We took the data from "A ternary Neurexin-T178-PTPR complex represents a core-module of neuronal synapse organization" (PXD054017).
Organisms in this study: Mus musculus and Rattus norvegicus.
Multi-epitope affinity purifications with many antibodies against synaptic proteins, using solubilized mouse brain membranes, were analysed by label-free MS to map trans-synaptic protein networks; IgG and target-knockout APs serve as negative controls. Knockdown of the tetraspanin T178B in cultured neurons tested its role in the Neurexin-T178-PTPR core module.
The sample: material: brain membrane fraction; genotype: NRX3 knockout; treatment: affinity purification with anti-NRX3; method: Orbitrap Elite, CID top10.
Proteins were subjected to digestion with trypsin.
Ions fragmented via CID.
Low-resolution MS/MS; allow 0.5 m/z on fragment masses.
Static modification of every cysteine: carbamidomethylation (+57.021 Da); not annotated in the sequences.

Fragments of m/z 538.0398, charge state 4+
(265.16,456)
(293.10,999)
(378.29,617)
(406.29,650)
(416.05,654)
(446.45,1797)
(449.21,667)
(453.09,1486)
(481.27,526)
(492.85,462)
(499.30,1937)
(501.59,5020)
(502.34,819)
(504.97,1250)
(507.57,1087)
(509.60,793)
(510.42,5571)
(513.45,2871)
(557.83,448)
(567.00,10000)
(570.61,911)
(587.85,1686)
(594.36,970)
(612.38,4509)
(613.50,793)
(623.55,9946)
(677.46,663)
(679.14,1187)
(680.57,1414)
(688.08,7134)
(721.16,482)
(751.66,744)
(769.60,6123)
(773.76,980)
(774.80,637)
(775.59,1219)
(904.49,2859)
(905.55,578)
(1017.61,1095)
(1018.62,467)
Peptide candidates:
1) K(+27.99)QDVIYELIQTELHHVR (confidence 0.65)
2) (+27.99)-KQDVIYELIQTELHHVR (confidence 0.15)
Neutral mass: 2148.130 Da
Matched peaks (best match): y(7)^2 446.45, y(8)^2 510.42, y(9)^2 567.00, y(9)^3 378.29, y(10)^2 623.55, y(10)^3 416.05, y(11)^2 688.08, y(12)^2 769.60, y(12)^3 513.45, b(4) 499.30, b(5) 612.38, b(7) 904.49, b(8) 1017.61, b(8)^2 509.60, b(11)^2 680.57, y(11)-18^2 679.14, b(4)-18 481.27, b(5)-18 594.36, b(7)^2 or y(11)-18^3 453.09, b(5) isotope 613.50, b(7) isotope 905.55, b(8) isotope 1018.62